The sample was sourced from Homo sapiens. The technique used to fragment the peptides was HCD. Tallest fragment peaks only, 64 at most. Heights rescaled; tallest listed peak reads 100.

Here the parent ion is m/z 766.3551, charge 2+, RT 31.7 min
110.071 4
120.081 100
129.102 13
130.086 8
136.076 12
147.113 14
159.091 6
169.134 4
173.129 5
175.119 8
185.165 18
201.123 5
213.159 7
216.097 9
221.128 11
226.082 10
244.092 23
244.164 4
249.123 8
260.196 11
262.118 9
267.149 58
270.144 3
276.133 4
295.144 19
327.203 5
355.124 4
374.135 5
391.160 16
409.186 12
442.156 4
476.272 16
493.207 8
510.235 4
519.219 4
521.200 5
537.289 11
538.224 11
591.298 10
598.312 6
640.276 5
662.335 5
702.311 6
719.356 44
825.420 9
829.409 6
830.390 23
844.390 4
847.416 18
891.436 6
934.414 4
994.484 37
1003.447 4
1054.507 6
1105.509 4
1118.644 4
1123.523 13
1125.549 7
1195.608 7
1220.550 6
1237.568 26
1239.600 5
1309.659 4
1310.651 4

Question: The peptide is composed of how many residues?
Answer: Peptide length = 13 residues.

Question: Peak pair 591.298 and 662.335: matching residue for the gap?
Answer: Subtraction gives 71.037, which matches the residue mass of alanine (A) (71.037).

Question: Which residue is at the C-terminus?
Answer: Lysine, i.e. K.

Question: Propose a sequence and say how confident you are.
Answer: FFNEFQGADSEIK, 99%

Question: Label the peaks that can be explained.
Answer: {"imm. F": 120.08, "y1-H2O": 129.10, "y1-NH3": 130.09, "y1": 147.11, "int NE-CO": 216.10, "int NE-H2O": 226.08, "int NE": 244.09, "y2": 260.20, "int FN": 262.12, "a2": 267.15, "int FQ": 276.13, "b2": 295.14, "int FNE": 391.16, "b3": 409.19, "y4": 476.27, "a4": 510.24, "int NEFQ": 519.22, "b4-NH3": 521.20, "b4": 538.22, "y5": 591.30, "y6": 662.34, "y7": 719.36, "y8-H2O": 829.41, "y8-NH3": 830.39, "y8": 847.42, "y9": 994.48, "y10-H2O": 1105.51, "y10": 1123.52, "y11-NH3": 1220.55, "y11": 1237.57}

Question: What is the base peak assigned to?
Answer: The peak at m/z 120.081 is imm. F: the immonium ion of phenylalanine.